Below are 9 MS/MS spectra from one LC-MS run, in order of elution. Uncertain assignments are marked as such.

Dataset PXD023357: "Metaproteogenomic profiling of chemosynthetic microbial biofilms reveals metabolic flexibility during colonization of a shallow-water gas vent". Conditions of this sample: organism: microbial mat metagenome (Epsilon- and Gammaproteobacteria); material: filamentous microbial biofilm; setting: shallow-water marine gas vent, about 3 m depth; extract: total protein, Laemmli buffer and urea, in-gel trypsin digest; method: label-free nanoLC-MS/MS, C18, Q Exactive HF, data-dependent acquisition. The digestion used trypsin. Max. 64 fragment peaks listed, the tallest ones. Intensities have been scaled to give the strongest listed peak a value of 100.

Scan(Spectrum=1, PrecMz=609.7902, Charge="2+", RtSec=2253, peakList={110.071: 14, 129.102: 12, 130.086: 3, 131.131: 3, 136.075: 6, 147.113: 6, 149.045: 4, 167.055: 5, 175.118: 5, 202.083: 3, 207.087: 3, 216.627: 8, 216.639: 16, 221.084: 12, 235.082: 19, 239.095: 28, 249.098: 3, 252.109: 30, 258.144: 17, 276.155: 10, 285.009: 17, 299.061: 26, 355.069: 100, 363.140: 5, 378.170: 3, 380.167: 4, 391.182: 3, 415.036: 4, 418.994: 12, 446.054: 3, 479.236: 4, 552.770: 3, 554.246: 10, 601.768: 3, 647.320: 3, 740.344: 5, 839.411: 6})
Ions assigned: y1+ = 147.11, y2+ = 276.16, y3+ = 391.18, y4+ = 554.25, y6+ = 740.34, y7+ = 839.41, y9++ = 552.77, b2+ = 252.11, b3+ = 380.17, b4+ = 479.24, y1-H2O+ = 129.10, y1-NH3+ = 130.09, y2-H2O+ = 258.14, b2-NH3+ = 235.08, b3-NH3+ = 363.14, b6-H2O+ = 647.32, immonium H = 110.07, immonium Y = 136.08
Hits:
1) NHQVSVYDEK (0.99)
Modified residues: none
Measured neutral mass: 1217.566 Da
Residues the ladder does not order: S5-V6

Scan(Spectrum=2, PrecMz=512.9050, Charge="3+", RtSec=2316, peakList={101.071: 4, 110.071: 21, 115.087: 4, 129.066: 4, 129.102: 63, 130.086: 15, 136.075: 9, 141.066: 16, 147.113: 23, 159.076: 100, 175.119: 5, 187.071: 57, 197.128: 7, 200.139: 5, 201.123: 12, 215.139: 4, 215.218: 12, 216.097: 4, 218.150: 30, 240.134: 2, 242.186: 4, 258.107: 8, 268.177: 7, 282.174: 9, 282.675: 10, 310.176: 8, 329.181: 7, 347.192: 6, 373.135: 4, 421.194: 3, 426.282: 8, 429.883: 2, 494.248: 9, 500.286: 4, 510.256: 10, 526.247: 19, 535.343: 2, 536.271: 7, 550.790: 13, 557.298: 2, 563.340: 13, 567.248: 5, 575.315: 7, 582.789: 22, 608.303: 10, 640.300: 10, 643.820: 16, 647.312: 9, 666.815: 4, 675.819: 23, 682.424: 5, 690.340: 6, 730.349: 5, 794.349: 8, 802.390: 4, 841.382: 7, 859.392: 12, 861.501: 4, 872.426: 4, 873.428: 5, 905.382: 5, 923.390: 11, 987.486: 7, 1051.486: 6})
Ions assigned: y1+ = 147.11, y2+ = 218.15, y3+ = 347.19, y4+ = 510.26, y5+ = 647.31, y6+ = 794.35, y7+ = 923.39, y8+ = 1051.49, y8++ = 526.25, y9++ = 582.79, y10++ = 640.30, y11++ = 675.82, b2+ = 187.07, b3+ = 258.11, b4+ = 373.14, y1-H2O+ = 129.10, y1-NH3+ = 130.09, y2-H2O+ = 200.14, y2-NH3+ = 201.12, y3-H2O+ = 329.18, y6-CH4SO+ = 730.35, y7-CH4SO+ = 859.39, y7-H2O+ = 905.38, y8-CH4SO+ = 987.49, y8-CH4SO++ = 494.25, y9-CH4SO++ = 550.79, y10-CH4SO++ = 608.30, y11-CH4SO++ = 643.82, y11-H2O++ = 666.82, a2+ = 159.08, internal IK = 242.19, immonium H = 110.07, immonium Y = 136.08
Hits:
1) DAADIKEM[Oxidation]HYEAK (0.99)
Modified residues: oxidation on M8
Measured neutral mass: 1535.693 Da
Residues the ladder does not order: D1-A2

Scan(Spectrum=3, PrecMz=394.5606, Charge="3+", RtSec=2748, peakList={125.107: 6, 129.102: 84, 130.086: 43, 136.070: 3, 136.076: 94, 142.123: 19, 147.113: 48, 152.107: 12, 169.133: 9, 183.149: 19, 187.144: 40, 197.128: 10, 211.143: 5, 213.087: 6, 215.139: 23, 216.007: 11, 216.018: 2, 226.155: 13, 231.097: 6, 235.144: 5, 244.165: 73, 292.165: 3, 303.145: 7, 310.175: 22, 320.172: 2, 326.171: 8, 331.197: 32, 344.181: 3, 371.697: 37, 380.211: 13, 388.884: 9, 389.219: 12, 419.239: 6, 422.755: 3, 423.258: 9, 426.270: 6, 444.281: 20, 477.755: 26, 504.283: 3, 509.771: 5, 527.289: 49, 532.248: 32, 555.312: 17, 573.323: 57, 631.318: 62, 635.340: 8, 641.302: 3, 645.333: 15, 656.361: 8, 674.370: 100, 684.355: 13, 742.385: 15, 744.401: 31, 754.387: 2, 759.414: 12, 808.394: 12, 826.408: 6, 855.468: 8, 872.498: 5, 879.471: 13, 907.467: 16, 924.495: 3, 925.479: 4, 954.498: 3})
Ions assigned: y1+ = 147.11, y2+ = 310.18, y3+ = 423.26, y5+ = 635.34, y7+ = 954.50, y7++ = 477.76, y8++ = 527.29, b6+ = 759.41, b6++ = 380.21, b7+ = 872.50, y1-H2O+ = 129.10, y1-NH3+ = 130.09, y2-H2O+ = 292.17, b2-NH3+ = 211.14, b6-NH3+ = 742.39, b6-NH3++ = 371.70, b7-NH3+ = 855.47, b8-NH3++ = 509.77, p-NH3+++ = 388.88, internal PDI = 326.17, internal VYR = 419.24, internal YRPD = 532.25, immonium Y = 136.08, p-NH3+++ isotope = 389.22
Hits:
1) KVYRPDIYK (0.99)
Modified residues: none
Measured neutral mass: 1180.660 Da
Residues the ladder does not order: Y3-R4, P5-D6

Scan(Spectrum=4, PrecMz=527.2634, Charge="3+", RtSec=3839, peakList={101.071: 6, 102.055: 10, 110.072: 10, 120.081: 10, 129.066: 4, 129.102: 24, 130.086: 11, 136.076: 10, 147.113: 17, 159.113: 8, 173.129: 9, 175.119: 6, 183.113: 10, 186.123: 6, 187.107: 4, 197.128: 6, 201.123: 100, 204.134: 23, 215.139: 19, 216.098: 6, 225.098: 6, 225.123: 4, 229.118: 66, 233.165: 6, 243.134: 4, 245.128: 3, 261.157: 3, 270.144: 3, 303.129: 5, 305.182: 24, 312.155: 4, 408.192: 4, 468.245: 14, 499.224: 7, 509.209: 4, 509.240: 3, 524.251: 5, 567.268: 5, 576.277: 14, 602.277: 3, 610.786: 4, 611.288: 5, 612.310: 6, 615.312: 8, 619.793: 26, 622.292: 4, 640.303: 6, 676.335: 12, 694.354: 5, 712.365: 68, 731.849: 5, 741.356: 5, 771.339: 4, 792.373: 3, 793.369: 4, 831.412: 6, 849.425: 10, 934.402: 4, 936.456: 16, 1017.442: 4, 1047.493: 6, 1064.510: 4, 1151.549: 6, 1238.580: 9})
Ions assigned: y1+ = 147.11, y2+ = 204.13, y3+ = 305.18, y4+ = 468.25, y5+ = 615.31, y6+ = 712.37, y7+ = 849.43, y8+ = 936.46, y9+ = 1064.51, y10+ = 1151.55, y10++ = 576.28, y11+ = 1238.58, y11++ = 619.79, y12++ = 676.34, b2+ = 229.12, y1-H2O+ = 129.10, y1-NH3+ = 130.09, y2-H2O+ = 186.12, y2-NH3+ = 187.11, y6-H2O+ = 694.35, y7-H2O+ = 831.41, y9-NH3+ = 1047.49, y9-NH3++ = 524.25, y10-H2O++ = 567.27, y11-H2O++ = 610.79, y13-H2O++ = 731.85, a2+ = 201.12, internal EI-CO = 215.14, internal SQ = 216.10, internal SH = 225.10, internal EI-H2O = 225.12, internal EI = 243.13, internal PF = 245.13, internal SSQ = 303.13, internal PFY = 408.19, internal PFYT = 509.24, immonium Q = 101.07, immonium E = 102.06, immonium H = 110.07, immonium F = 120.08, immonium Y = 136.08, y11-H2O++ isotope = 611.29
Hits:
1) VEISSQSHPFYTGK (0.99)
Modified residues: none
Measured neutral mass: 1578.768 Da
Residues the ladder does not order: V1-E2

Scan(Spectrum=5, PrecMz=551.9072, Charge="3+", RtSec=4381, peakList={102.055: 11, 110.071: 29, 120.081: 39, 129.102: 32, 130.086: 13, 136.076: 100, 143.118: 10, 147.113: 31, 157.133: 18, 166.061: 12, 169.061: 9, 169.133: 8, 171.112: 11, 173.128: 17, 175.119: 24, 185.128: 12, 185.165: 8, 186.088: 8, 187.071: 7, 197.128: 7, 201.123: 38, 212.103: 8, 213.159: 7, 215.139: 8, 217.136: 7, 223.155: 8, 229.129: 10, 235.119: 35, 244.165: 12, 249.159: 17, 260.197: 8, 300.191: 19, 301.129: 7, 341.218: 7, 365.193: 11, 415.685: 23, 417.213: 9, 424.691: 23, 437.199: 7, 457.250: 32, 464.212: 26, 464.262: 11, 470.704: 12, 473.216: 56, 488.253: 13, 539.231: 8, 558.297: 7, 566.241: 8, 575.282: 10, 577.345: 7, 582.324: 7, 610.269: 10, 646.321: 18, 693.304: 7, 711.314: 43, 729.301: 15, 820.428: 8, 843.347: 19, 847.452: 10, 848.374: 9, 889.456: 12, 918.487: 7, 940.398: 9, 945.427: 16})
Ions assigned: y1+ = 147.11, y4+ = 539.23, y5+ = 610.27, y6+ = 711.31, y7+ = 848.37, y7++ = 424.69, y8+ = 945.43, y8++ = 473.22, b2+ = 187.07, y1-H2O+ = 129.10, y1-NH3+ = 130.09, y6-H2O+ = 693.30, y7-H2O++ = 415.69, y8-H2O++ = 464.21, b2-H2O+ = 169.06, a1+ = 102.06, internal PH = 235.12, immonium H = 110.07, immonium Y = 136.08
Hits:
1) EGYIMDPHTATC[Carbamidomethyl]MK (0.99)
Modified residues: carbamidomethylation on C12
Measured neutral mass: 1652.700 Da
Residues the ladder does not order: E1-G2, Y3-D6, T11-M13
Likely interfering peptide: YPNYEMMR (2+), giving y1+ = 175.12, y3+ = 437.20, y4+ = 566.24, y5+ = 729.30, y6+ = 843.35, y7+ = 940.40

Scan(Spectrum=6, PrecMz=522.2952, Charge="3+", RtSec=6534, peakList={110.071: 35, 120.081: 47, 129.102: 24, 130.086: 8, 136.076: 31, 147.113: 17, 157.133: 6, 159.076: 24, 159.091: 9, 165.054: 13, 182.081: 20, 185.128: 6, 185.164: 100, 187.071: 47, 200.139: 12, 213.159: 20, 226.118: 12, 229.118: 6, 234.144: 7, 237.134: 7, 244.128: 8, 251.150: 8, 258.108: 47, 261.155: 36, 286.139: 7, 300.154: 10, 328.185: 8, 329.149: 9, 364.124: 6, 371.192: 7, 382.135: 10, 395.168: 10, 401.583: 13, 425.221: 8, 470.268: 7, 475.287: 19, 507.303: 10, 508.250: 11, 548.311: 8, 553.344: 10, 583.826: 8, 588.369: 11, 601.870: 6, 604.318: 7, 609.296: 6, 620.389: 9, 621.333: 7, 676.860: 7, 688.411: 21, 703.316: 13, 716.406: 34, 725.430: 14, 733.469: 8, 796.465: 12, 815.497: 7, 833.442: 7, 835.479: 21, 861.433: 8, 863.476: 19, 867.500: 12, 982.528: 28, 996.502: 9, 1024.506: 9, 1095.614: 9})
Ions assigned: y1+ = 147.11, y2+ = 261.16, y4+ = 475.29, y5+ = 588.37, y6+ = 725.43, y7+ = 796.47, y9+ = 982.53, y10+ = 1095.61, y10++ = 548.31, y11++ = 583.83, y13++ = 676.86, b2+ = 213.16, b3+ = 328.19, y1-H2O+ = 129.10, y1-NH3+ = 130.09, y2-NH3+ = 244.13, a2+ = 185.16, internal DAA = 258.11, internal VDA = 286.14, internal LGE = 300.15, internal DAAL = 371.19, internal GEAH = 395.17, immonium H = 110.07
Hits:
1) LVDAALGEAHITINK (0.99)
Modified residues: none
Measured neutral mass: 1563.864 Da
Residues the ladder does not order: L1-V2, G7-E8, T12-I13

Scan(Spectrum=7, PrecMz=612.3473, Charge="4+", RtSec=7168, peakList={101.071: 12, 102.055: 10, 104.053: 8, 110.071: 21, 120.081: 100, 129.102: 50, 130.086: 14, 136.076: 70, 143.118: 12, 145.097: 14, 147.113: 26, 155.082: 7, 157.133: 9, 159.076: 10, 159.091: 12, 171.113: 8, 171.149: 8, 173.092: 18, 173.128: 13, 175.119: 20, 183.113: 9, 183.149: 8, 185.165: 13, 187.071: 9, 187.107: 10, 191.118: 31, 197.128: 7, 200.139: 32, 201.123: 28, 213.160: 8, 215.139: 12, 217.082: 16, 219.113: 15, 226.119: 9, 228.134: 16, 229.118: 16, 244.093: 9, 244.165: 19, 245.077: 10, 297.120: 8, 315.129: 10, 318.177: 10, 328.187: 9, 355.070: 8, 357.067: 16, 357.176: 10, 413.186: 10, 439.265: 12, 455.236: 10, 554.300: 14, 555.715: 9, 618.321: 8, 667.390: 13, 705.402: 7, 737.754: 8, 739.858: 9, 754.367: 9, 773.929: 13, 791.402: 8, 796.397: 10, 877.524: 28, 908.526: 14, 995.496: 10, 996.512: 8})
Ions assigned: y1+ = 147.11, y4+ = 318.18, y5+ = 455.24, y6+ = 554.30, y7+ = 667.39, y9+ = 877.52, y9++ = 439.27, y14++ = 705.40, y15++ = 773.93, b2+ = 219.11, y1-H2O+ = 129.10, y1-NH3+ = 130.09, y2-NH3+ = 187.11, a2+ = 191.12, internal AQD = 315.13, internal DIV = 328.19, internal QDI = 357.18, immonium Q = 101.07, immonium M = 104.05, immonium H = 110.07, immonium F = 120.08
Hits:
1) FAQDIVLLHTVGM[Oxidation]KPIIVHGGGK (0.90)
Modified residues: oxidation on M13
Measured neutral mass: 2445.360 Da
Residues the ladder does not order: F1-A2, Q3-L8, T10-K14, P15-I16

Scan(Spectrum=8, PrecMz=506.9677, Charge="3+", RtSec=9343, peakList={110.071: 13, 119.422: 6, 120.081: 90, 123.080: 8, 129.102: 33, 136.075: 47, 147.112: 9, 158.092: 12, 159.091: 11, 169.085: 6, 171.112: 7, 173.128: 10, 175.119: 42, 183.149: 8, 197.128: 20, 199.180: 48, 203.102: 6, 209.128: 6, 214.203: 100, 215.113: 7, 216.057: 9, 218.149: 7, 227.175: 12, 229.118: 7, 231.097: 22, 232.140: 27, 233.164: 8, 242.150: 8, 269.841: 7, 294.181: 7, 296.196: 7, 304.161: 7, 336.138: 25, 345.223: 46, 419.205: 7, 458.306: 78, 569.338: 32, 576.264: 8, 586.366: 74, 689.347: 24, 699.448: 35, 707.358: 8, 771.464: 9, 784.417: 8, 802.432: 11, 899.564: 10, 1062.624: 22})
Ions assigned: y1+ = 175.12, y2+ = 232.14, y3+ = 345.22, y4+ = 458.31, y5+ = 586.37, y6+ = 699.45, y8+ = 899.56, y9+ = 1062.62, b2+ = 227.18, b6+ = 707.36, y1-NH3+ = 158.09, y2-NH3+ = 215.11, y5-NH3+ = 569.34, b6-H2O+ = 689.35, b7-H2O+ = 802.43, a2+ = 199.18, internal LG = 171.11, internal TE-CO = 203.10, internal TE = 231.10, internal LQ = 242.15, immonium Y = 136.08
Hits:
1) ILTEYSLLQLLGR (0.99)
Modified residues: none
Measured neutral mass: 1517.881 Da
Residues the ladder does not order: T3-E4

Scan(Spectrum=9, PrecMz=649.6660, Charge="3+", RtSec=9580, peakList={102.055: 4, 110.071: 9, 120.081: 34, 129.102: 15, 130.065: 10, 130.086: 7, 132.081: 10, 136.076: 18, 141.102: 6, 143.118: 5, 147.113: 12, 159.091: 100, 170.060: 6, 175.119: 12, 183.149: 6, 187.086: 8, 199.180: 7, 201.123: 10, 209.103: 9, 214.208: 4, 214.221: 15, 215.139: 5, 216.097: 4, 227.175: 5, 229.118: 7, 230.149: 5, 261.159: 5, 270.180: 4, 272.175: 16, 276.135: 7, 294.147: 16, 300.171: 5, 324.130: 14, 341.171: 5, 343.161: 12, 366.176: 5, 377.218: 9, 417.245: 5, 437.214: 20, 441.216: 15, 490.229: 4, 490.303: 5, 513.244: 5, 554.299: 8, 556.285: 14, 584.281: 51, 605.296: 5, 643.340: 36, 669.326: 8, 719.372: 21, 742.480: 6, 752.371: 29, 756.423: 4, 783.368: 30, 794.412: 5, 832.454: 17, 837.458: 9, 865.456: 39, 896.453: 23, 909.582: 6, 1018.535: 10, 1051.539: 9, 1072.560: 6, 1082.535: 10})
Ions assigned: y1+ = 147.11, y2+ = 294.15, y3+ = 441.22, y4+ = 554.30, y5+ = 669.33, y6+ = 783.37, y7+ = 896.45, y8+ = 1082.54, b2+ = 209.10, b3+ = 324.13, b4+ = 437.21, b5+ = 584.28, b6++ = 341.17, b7+ = 752.37, b8+ = 865.46, b9+ = 1051.54, y1-H2O+ = 129.10, y1-NH3+ = 130.09, y2-CH4SO+ = 230.15, y2-H2O+ = 276.14, y3-CH4SO+ = 377.22, y4-CH4SO+ = 490.30, y6-CH4SO+ = 719.37, y7-CH4SO+ = 832.45, y8-CH4SO+ = 1018.54, a5+ = 556.29, a8+ = 837.46, internal DL-CO = 201.12, internal DL = 229.12, internal LF = 261.16, internal LW-CO = 272.18, internal LW = 300.17, internal LND = 343.16, internal HDL = 366.18, internal NDLF = 490.23, internal HDLF = 513.24, immonium H = 110.07, immonium F = 120.08, immonium W = 159.09
Hits:
1) AHDLFPALWLNDLFM[Oxidation]K (0.80)
2) AHDLFPAIWLNDLFM[Oxidation]K (0.15)
Measured neutral mass: 1945.976 Da